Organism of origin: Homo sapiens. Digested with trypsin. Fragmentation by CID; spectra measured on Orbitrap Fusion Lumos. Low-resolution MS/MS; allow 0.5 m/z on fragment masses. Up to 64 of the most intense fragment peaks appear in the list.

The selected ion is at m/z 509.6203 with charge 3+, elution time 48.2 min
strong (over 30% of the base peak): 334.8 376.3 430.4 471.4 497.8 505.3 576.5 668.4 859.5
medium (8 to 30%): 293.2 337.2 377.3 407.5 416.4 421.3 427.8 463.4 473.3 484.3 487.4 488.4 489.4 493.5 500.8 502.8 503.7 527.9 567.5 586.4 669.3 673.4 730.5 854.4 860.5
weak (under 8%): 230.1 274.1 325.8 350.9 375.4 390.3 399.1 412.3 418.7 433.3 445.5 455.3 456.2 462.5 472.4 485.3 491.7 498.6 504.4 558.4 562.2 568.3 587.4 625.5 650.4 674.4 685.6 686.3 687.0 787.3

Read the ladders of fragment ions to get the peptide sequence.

The precursor sits at m/z 509.6203 with charge 3+, so the neutral mass is 1525.839 Da.

y ladder, starting at 19.018 for water plus a proton, read from the C-terminus:
y1 376.3: +357.3 = K(+229.16)
y2 505.3: +129.0 = E
y3 668.4: +163.1 = Y
y ion 854.4: +186.0 = possibly W, or A + D, or E + G, or S + V (order not shown)
The last y ion falls 672.4 short of MH+, which corresponds to a stretch of undetermined residues

Beginning at a proton (1.007), read the b ions from the N-terminus:
b2 473.3: +472.3 = possibly D + K(+229.16) (order not shown)
b3 586.4: +113.1 = L/I
b4 673.4: +87.0 = S
b5 730.5: +57.1 = G
b6 859.5: +129.0 = E
MH+ - H2O - last b ion: 649.3 = a stretch of undetermined residues

So far the sequence reads {472.3}LSGEYEK(+229.16), with masses in place of the unread parts. L is written for L/I.

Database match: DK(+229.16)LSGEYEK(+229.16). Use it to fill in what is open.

The gap of 472.3 is DK(+229.16), calculated 472.285.
Peptide mass: 1525.839 Da (calculated).

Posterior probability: 0.99
Peaks accounted for: 334.8 [y3++], 337.2 [b4++], 376.3 [y1], 377.3 [y1 isotope], 399.1 [y4++], 421.3 [b6-H2O++], 427.8 [y5++], 430.4 [b6++], 455.3 [b2-H2O], 471.4 [y6++], 473.3 [b2], 487.4 [y2-H2O], 502.8 [b7-H2O++], 503.7 [prec-H2O+++], 505.3 [y2], 527.9 [y7++], 558.4 [a3], 567.5 [b8-H2O++], 576.5 [b8++], 586.4 [b3], 587.4 [b3 isotope], 650.4 [y3-H2O], 668.4 [y3], 669.3 [y3 isotope], 673.4 [b4], 674.4 [b4 isotope], 730.5 [b5], 854.4 [y5], 859.5 [b6], 860.5 [b6 isotope]